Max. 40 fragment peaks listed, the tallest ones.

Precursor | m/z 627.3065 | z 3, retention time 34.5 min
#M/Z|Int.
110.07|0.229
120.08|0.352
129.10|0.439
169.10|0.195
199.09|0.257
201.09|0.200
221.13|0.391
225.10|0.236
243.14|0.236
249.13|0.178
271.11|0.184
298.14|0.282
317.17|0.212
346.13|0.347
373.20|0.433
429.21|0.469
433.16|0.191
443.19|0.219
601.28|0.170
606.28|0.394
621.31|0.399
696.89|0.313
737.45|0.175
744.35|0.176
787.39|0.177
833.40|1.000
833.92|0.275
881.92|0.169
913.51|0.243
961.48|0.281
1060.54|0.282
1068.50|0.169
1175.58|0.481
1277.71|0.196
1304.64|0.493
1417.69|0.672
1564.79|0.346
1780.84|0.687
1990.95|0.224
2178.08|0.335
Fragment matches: {"443.19": "y4+", "606.28": "y5+ +Y", "833.40": "y7+ +NL", "961.48": "y8+ +K", "1060.54": "y9+ +V", "1175.58": "y10+ +D", "1304.64": "y11+ +E", "1417.69": "y12+ +L", "1564.79": "y13+ +F", "1780.84": "y15+ +DT", "201.09": "y2-H2O+", "881.92": "y15-H2O++", "298.14": "b3-H2O+", "621.31": "parent-H2O+++", "225.10": "int. HS", "243.14": "int. LE", "110.07": "immonium H", "120.08": "immonium F"}
Suggested sequence: VDTFLEDVKNLYHSEA, very likely
Modified residues: none
Chemical formula: C84H126N20O29
Calculated mass: 1878.9000 Da
Share of listed intensity explained: 55%
Protein's organism: Bos taurus

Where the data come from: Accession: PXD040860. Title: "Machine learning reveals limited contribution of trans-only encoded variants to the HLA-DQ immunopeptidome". The specimen is from Homo sapiens. Conditions of this sample: run type: fraction series; strain: IHW09063; material: HLA-homozygous B lymphoblastoid cells; medium: RPMI with 15% fetal bovine serum and sodium pyruvate; extract: HLA-DQ-bound peptides (SPVL3 antibody affinity eluate); fraction: RP-HPLC fraction 25. Protease treatment was omitted before the peptides were measured. Acquisition instrument: TripleTOF 5600.